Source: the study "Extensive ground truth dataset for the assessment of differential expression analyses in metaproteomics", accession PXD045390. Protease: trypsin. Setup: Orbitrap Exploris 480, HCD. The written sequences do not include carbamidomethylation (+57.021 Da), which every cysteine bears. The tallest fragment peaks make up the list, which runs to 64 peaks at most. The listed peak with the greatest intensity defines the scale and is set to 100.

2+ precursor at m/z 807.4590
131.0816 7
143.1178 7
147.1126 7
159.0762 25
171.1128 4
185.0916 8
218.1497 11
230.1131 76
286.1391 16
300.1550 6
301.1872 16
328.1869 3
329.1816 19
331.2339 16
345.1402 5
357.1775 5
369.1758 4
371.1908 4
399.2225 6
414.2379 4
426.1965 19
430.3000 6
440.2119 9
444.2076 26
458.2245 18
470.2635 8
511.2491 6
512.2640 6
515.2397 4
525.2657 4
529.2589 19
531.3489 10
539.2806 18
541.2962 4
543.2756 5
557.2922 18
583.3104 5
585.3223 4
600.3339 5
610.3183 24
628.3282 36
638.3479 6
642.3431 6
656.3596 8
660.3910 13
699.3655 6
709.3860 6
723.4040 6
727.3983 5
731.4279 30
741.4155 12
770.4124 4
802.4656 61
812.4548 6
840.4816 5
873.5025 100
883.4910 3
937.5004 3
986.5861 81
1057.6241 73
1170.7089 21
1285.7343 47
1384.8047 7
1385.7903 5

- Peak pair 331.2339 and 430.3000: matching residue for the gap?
  A gap of 99.0661 fits valine (V), residue mass 99.0684.

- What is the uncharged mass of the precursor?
  (m/z − 1.00728) × 2 = 1612.903 Da.

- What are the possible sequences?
  #1 SAAVDLAIAAAETVLAK - 99%

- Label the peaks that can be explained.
  - 147.1126: y1 +K
- 218.1497: y2 +A
- 331.2339: y3 +L
- 430.3000: y4 +V
- 531.3489: y5 +T
- 660.3910: y6 +E
- 731.4279: y7 +A
- 802.4656: y8 +A
- 873.5025: y9 +A
- 986.5861: y10 +I
- 1057.6241: y11 +A
- 1170.7089: y12 +L
- 1285.7343: y13 +D
- 1384.8047: y14 +V
- 159.0762: b2 +SA
- 230.1131: b3 +A
- 329.1816: b4 +V
- 444.2076: b5 +D
- 557.2922: b6 +L
- 628.3282: b7 +A
- 741.4155: b8 +I
- 812.4548: b9 +A
- 883.4910: b10 +A
- 426.1965: b5-H2O
- 539.2806: b6-H2O
- 610.3183: b7-H2O
- 723.4040: b8-H2O
- 131.0816: a2
- 301.1872: a4
- 600.3339: a7
- 143.1178: internal AV-CO
- 171.1128: internal AV
- 286.1391: internal AVD
- 300.1550: internal DLA
- 328.1869: internal VDL
- 357.1775: internal AAVD
- 399.2225: internal AVDL

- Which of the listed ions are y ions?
  y1, y2, y3, y4, y5, y6, y7, y8, y9, y10, y11, y12, y13 and y14.

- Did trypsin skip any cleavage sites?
  No site was missed.

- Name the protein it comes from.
  ATP synthase subunit b 1 (atpF1, Q1MKS9, Rhizobium johnstonii), residues 123 to 139; the same sequence is also encoded elsewhere (other genes: 2).